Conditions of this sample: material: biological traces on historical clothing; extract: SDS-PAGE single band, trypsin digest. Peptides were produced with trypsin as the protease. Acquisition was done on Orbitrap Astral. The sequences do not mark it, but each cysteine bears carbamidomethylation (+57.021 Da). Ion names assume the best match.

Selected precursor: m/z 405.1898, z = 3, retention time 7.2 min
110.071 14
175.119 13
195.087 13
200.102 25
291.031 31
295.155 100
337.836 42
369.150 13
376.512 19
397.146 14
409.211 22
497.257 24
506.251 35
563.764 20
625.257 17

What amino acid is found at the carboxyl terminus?
Arginine (R).

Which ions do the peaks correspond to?
y1 175.119 | y4++ 295.155 | y6++ 409.211 | y8++ 506.251 | y8+++ 337.836 | y9++ 563.764 | b4 397.146 | b6 625.257 | a4 369.150 | int. GH 195.087 | immonium H 110.071

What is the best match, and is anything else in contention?
SDGHIDERER
Estimated probability: 99%